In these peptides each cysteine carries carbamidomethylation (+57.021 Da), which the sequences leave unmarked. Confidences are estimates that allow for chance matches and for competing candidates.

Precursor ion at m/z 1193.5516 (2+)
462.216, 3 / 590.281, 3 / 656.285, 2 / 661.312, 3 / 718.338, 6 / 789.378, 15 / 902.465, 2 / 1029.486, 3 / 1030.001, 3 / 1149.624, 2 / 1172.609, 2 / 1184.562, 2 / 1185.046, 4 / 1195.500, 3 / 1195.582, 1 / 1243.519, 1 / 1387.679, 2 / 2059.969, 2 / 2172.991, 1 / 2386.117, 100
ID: VNDPTESQQEDQLIAGAQDEAK, 99%
Modified residues: none
Elemental formula: C97H156N28O42
Calculated mass: 2385.0932 Da
Precursor error: -1.9 ppm
Intensity explained: 91%
Backbone bonds with an ion: 11 of 21
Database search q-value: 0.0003
Measured neutral mass: 2385.089 Da
Order taken from the database: V1-N2, P4-E6, S7-Q9, E10-D11, Q12-L13, D19-K22
Assignments:
mz,ion
462.22,y4
590.28,y5
656.29,b6
661.31,y6
718.34,y7
789.38,y8
902.47,y9
1029.49,y19++
1184.56,precursor-H2O++
1185.05,precursor-NH3++
1243.52,b11
1387.68,y13
2172.99,y20
2386.12,precursor

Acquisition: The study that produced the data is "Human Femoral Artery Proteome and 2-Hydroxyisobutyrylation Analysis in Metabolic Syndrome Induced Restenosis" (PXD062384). The sample was obtained from Homo sapiens. Proteolytic enzyme: trypsin. For these measurements the instrument was timsTOF Pro. The peak lists were processed by MaxQuant, which moves fragments of known charge to their 1+ m/z.